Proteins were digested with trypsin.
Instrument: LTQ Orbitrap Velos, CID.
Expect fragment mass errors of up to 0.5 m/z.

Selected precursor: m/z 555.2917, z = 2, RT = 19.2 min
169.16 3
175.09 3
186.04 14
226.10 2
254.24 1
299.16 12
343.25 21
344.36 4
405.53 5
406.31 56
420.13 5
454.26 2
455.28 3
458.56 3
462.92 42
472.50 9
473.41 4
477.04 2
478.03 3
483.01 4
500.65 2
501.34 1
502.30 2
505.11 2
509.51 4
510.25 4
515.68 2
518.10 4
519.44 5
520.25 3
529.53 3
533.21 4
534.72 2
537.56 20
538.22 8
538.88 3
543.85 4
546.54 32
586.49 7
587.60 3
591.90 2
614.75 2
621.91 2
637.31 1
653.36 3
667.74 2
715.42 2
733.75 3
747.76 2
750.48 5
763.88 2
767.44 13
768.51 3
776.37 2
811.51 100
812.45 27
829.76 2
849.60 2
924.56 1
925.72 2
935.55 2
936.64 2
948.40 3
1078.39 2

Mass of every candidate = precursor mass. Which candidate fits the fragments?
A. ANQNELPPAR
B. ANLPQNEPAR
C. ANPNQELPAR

Option B: ANLPQNEPAR. Matches among the b and y ions: 8 for A, 13 for B and 8 for C.

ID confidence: near certain, 99%
Peaks accounted for:
169.16: b2-NH3+
175.09: y1+
186.04: b2+
299.16: b3+
343.25: y3+
406.31: y7++
455.28: y4-NH3+
462.92: y8++
472.50: y4+
473.41: y4+ M+1
546.54: parent-H2O++
586.49: y5+
587.60: y5+ M+1
750.48: b7-NH3+
767.44: b7+
768.51: b7+ M+1
811.51: y7+
812.45: y7+ M+1
935.55: b9+